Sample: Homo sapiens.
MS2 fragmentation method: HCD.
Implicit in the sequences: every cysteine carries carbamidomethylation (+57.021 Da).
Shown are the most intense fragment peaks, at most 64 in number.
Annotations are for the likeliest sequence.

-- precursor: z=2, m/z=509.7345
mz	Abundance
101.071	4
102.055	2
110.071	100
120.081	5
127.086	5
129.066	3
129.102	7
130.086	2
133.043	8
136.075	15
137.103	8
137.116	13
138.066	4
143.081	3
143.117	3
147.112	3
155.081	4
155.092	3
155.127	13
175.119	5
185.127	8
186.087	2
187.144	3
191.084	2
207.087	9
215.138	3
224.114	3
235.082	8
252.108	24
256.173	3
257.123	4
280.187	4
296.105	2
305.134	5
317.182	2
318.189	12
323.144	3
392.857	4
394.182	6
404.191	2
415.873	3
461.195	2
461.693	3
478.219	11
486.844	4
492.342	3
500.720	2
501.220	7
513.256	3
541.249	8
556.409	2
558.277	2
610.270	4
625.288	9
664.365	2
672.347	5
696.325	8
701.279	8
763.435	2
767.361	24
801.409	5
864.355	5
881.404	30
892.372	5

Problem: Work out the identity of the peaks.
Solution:
147.11 y1
625.29 y5
696.33 y6
767.36 y7
881.40 y8
252.11 b2
323.14 b3
394.18 b4
541.25 b5
129.10 y1-H2O
130.09 y1-NH3
864.36 y8-NH3
235.08 b2-NH3
305.13 b3-H2O
224.11 a2
513.26 a5
500.72 p-H2O++
501.22 p-NH3++
143.08 int. AA
186.09 int. NA
257.12 int. NAA
404.19 int. NAAF
110.07 imm. H
120.08 imm. F
133.04 imm. C(cam)

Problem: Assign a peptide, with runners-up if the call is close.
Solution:
1) HNAAFGNCK (fairly high, 90%)

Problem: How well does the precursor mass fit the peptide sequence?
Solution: The calculated m/z is 509.7298, so the error is +9.2 ppm.

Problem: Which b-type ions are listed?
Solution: b2, b3, b4 and b5.

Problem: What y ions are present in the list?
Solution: y1, y5, y6, y7 and y8.

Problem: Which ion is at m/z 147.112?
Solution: m/z 147.112 is assigned as y1, that is, the last residue (K), charge 1+.